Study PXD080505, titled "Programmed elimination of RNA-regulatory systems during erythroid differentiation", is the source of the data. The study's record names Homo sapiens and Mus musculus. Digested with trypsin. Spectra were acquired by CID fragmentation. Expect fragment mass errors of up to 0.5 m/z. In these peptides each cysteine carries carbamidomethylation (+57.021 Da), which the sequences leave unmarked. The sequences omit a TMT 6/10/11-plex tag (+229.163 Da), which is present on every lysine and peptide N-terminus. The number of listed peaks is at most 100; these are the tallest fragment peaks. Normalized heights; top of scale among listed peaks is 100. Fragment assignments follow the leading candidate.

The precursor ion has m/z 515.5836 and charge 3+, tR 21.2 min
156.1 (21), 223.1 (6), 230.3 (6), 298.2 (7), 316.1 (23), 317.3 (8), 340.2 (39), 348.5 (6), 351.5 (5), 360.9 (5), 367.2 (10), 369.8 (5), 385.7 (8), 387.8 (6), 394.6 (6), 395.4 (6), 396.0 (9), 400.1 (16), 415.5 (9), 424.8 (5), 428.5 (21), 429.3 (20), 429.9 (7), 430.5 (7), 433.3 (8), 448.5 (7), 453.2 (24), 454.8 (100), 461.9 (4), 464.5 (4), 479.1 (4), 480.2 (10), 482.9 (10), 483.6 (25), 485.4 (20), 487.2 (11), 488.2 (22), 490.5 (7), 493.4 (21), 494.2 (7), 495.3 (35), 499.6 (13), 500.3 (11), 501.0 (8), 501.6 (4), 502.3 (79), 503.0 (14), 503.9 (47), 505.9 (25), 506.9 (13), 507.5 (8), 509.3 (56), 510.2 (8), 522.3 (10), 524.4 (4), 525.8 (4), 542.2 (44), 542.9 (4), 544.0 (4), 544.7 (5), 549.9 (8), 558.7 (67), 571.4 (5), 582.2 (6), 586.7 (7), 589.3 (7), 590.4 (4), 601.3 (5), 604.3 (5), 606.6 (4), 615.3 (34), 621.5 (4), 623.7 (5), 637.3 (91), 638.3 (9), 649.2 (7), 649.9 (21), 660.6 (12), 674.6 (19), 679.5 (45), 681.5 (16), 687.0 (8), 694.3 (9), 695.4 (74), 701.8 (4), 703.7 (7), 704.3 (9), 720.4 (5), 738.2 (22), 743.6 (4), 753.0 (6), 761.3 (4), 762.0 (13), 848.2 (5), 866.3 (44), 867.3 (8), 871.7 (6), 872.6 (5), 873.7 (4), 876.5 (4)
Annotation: y7^2 = 454.8, b3 = 637.3, b6^2 = 502.3, b9^2 = 695.4, b7^2 = 558.7, y5 = 679.5, b5 = 866.3, y4 = 542.2, y5^2 = 340.2, b8^2 = 615.3, y2 = 316.1, b4 = 738.2, b6-H2O^2 = 493.4, y1 = 156.1, y3 = 429.3, b2 = 522.3, b3 M+1 = 638.3, b5 M+1 = 867.3
Call: YEDTQHILCH - firm
Chemical formula: C64[13C]4H102N17[15N]O21S
Theoretical neutral mass: 1543.7292 Da
Precursor mass error: -0.2 ppm
Peptide ends: one end was not made by the enzyme
Stretches of unproven order: Y1-E2